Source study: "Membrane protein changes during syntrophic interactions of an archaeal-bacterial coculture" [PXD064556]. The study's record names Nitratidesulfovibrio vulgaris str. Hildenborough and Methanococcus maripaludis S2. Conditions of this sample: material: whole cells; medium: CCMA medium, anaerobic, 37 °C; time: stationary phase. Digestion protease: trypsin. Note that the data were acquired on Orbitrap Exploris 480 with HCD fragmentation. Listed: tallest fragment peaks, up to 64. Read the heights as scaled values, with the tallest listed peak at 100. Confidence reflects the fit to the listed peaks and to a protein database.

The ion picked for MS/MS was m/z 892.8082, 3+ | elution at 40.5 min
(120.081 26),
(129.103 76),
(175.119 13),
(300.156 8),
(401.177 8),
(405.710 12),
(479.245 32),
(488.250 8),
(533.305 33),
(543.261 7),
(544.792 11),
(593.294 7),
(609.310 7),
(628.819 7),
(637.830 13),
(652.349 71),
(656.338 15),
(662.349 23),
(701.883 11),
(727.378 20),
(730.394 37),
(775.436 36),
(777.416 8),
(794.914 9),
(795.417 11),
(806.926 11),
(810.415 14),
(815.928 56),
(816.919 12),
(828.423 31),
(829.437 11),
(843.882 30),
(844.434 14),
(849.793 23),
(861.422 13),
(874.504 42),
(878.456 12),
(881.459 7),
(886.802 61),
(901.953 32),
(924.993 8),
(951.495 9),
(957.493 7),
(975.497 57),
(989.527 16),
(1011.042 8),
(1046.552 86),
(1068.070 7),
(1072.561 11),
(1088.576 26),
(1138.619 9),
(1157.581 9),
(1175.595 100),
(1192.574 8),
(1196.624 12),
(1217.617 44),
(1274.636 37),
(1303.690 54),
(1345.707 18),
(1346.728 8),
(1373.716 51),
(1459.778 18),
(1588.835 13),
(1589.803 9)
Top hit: ERDAALATFLEGVKEGDVLEGTVTR - 98%
Chemical formula: C115H190N32O41 | Calculated monoisotopic mass: 2675.3766 Da | Error: +9.8 ppm | Matched intensity: 85% | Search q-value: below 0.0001 | Protein match: Ribosomal protein S1, putative (DVU_1469, Q72C15) | Residues: 187-211 | Protein's organism: Nitratidesulfovibrio vulgaris | Measured neutral mass: 2675.403 Da | Residues whose order the peaks leave open: R2-D3, G21-T24
Labelled peaks: y1 175.119; y5 533.305; y6 662.349; y7 775.436; y8 874.504; y9 989.527; y10 1046.552; y11 1175.595; y12 1303.690; y12(2+) 652.349; y13(2+) 701.883; y14 1459.778; y14(2+) 730.394; y15 1588.835; y15(2+) 794.914; y17(2+) 924.993; y19(2+) 1011.042; y22(2+) 1138.619; y24(3+) 849.793; b3 401.177; b5 543.261; b6 656.338; b7 727.378; b8 828.423; b9 975.497; b9(2+) 488.250; b10 1088.576; b10(2+) 544.792; b11 1217.617; b11(2+) 609.310; b12 1274.636; b12(2+) 637.830; b13 1373.716; b15(2+) 815.928; b16(2+) 844.434; b17(2+) 901.953; b18(2+) 951.495; b20(2+) 1072.561; y11-H2O 1157.581; b8-H2O 810.415; b8-H2O(2+) 405.710; b9-H2O 957.493; b9-H2O(2+) 479.245; b12-H2O(2+) 628.819; b15-H2O(2+) 806.926; a13 1345.707; precursor-H2O(3+) 886.802; internal-LEG 300.156; immonium F 120.081; y15(2+) iso1 795.417